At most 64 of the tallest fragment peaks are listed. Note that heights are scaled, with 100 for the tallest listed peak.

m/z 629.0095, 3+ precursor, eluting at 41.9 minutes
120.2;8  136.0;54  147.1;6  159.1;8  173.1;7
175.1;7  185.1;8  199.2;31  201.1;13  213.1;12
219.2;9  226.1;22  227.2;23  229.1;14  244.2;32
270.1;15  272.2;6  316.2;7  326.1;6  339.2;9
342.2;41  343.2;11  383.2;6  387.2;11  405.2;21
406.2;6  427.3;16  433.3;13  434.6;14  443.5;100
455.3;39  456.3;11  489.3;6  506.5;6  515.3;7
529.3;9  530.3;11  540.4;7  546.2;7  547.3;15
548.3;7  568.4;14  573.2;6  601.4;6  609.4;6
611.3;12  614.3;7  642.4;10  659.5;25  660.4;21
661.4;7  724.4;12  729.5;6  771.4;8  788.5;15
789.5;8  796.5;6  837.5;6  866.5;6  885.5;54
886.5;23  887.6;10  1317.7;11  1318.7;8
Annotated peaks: {"136.0": "Imm-Y", "147.1": "y1", "199.2": "a2", "226.1": "y2-18", "227.2": "b2", "244.2": "y2", "339.2": "y3-18", "342.2": "b3", "427.3": "a4", "443.5": "y8^2+", "455.3": "b4", "456.3": "b4 isotope", "529.3": "y5-18", "530.3": "y5-17", "547.3": "y5", "548.3": "y5 isotope", "568.4": "b5", "642.4": "y6-18", "659.5": "y12^2+", "660.4": "y6", "661.4": "y6 isotope", "771.4": "y7-17", "788.5": "y7", "789.5": "y7 isotope", "837.5": "b8", "885.5": "y8", "1317.7": "y12", "1318.7": "y12 isotope"}
Hits:
  IIDLIPDGYPQISCLPK (very strong, 99%)
PTMs: none
Calculated mass: 1884.0067 Da
Error: -0.0 ppm
Matched intensity: 65%
Backbone bonds with an ion: 11 of 16
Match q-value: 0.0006
From protein: Sodium/potassium-transporting ATPase subunit beta-3 (Atp1b3, P97370)
Residues: 178-194
Precursor neutral mass: 1884.007 Da
Order not shown by the fragments: P6-G8, S13-L15

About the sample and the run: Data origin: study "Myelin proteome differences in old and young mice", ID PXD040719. Material from Mus musculus was analysed. The sample: strain: C57BL/6J; material: sciatic nerve myelin fraction (pooled nerves); extract: myelin isolated by sucrose gradient ultracentrifugation. Proteins were proteolysed with trypsin. Instrument and fragmentation method: Orbitrap Fusion Lumos, HCD. Fragment m/z values are accurate only to about 0.5.